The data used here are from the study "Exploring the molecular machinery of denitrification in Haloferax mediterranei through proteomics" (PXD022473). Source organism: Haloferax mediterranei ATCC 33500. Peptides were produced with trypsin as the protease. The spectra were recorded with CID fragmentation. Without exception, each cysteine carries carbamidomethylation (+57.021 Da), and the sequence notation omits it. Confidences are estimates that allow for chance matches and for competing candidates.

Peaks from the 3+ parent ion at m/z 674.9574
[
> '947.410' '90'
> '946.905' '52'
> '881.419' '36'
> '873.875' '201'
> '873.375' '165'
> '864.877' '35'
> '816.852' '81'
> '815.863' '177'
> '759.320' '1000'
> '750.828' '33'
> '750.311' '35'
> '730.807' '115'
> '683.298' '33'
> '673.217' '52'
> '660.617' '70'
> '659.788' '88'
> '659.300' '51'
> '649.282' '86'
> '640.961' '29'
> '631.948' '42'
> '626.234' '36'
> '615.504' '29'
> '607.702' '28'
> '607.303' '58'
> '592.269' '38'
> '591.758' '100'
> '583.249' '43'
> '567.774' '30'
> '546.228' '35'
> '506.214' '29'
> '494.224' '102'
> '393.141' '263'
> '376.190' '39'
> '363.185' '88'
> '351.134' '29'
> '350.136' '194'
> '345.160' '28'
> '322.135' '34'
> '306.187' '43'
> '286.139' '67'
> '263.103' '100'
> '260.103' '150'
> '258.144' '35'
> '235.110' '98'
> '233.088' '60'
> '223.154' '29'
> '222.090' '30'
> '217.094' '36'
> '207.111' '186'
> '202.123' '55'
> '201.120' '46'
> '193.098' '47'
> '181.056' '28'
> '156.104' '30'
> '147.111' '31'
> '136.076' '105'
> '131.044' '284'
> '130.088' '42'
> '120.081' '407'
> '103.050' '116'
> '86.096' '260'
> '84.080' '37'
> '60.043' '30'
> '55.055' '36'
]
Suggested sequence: (carb)-SFDIGYDGEDHHIMSEK
Probability: 0.90
Modified residues: carbamylation on the N-terminus | Molecular formula: C86H123N23O32S | Precursor mass error: +3.9 ppm | Bonds covered: 12 of 16 | Protein: Uncharacterized protein (HFX_5226, I3R9Z8) | Protein positions: 41-57 | Residues the ladder does not order: G8-D10, S15-E16
Peak identities: 60.043 is S immonium | 84.080 is K-NH3 immonium | 86.096 is L/I immonium | 103.050 is a1 | 120.081 is F immonium | 130.088 is y1-NH3 | 131.044 is b1 | 136.076 is Y immonium | 147.111 is y1 | 258.144 is y2-H2O | 260.103 is b2-H2O | 263.103 is internal FD | 286.139 is internal DIG | 363.185 is y3 | 393.141 is b3 | 494.224 is y4 | 506.214 is b4 | 583.249 is y10-NH3 2+ | 591.758 is y10 2+ | 607.303 is y5 | 649.282 is y11 2+ | 730.807 is y12 2+ | 750.311 is y13-H2O 2+ | 759.320 is y13 2+ | 815.863 is y14 2+ | 864.877 is y15-NH3 2+ | 873.375 is y15 2+ | 873.875 is y15 2+ M+1 | 881.419 is y7 | 946.905 is y16 2+ | 947.410 is y16 2+ M+1